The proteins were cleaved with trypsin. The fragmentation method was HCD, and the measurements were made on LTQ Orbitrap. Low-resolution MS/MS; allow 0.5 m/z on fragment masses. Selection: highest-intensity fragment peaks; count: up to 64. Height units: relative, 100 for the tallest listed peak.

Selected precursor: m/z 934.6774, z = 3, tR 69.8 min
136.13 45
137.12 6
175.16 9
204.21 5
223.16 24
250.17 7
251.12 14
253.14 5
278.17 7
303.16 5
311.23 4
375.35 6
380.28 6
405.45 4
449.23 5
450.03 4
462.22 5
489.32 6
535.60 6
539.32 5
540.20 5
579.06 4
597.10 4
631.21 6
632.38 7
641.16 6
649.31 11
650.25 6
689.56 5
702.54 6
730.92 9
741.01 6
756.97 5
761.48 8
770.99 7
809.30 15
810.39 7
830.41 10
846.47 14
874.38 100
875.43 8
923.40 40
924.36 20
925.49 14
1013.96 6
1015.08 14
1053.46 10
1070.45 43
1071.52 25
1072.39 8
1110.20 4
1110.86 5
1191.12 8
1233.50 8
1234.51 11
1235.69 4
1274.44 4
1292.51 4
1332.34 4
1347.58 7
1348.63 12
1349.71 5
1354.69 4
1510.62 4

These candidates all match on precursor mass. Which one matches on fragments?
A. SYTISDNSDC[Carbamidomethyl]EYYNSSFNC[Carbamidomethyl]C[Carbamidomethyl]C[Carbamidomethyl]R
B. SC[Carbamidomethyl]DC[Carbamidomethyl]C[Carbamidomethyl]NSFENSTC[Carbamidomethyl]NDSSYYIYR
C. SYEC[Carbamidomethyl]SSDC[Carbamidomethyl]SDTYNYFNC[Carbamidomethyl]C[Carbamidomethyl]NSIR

C (SYEC[Carbamidomethyl]SSDC[Carbamidomethyl]SDTYNYFNC[Carbamidomethyl]C[Carbamidomethyl]NSIR). Matched fragment ions of the b and y series: 3 for A, 2 for B and 18 for C.

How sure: confident
Assigned peaks:
175.16: y1 +R
375.35: y3 +SI
489.32: y4 +N
649.31: y5 +C[Carbamidomethyl]
809.30: y6 +C[Carbamidomethyl]
923.40: y7 +N
462.22: y7^2
1070.45: y8 +F
1233.50: y9 +Y
1347.58: y10 +N
1510.62: y11 +Y
251.12: b2 +SY
380.28: b3 +E
540.20: b4 +C[Carbamidomethyl]
1292.51: b11
631.21: y5-H2O
632.38: y5-NH3
1053.46: y8-NH3
1274.44: b11-H2O
223.16: a2
136.13: imm Y
650.25: y5 13C
810.39: y6 13C
924.36: y7 13C
1071.52: y8 13C